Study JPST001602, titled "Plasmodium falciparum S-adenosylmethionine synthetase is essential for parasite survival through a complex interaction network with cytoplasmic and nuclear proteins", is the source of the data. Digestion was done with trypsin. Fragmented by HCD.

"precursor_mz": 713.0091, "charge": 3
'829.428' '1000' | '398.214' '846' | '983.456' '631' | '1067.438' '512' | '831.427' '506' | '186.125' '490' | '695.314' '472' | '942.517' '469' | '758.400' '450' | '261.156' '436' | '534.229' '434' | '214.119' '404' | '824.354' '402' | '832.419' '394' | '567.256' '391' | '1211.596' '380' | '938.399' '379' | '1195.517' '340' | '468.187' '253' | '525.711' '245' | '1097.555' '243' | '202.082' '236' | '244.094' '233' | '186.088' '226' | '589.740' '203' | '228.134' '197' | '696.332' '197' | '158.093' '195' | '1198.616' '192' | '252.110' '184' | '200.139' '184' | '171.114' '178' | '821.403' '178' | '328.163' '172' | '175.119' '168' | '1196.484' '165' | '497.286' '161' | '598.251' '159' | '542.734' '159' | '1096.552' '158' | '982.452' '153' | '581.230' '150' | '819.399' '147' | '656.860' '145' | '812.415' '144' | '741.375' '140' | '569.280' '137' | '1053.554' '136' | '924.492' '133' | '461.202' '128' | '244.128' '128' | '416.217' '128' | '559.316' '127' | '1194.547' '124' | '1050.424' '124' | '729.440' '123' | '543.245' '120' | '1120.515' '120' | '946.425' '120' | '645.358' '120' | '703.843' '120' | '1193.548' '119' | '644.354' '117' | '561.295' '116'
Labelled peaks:
y2 +NK	261.156
y3 +H	398.214
y4 +V	497.286
y5 +F	644.354
y6 +N	758.400
y7 +A	829.428
y8 +L	942.517
b2 +NS	202.082
b4 +EH	468.187
b5 +V	567.256
b6 +Q	695.314
b7 +E	824.354
b8 +N	938.399
b9 +E	1067.438
b9++	534.229
b10 +Q	1195.517
b10++	598.251
y2-NH3	244.128
y6-NH3	741.375
y7-NH3	812.415
y9-NH3	1053.554
b9-NH3	1050.424
b9-NH3++	525.711
b10-NH3++	589.740
int. AN-CO	158.093
int. AN	186.088
int. VQ-CO	200.139
int. VQ	228.134
int. EN	244.094
int. HN	252.110
Ranking:
- NSEHVQENEQLANFVHNK - 0.99
Bonds covered: 14 of 17; Residues the ladder does not order: N1-S2, E3-H4, N17-K18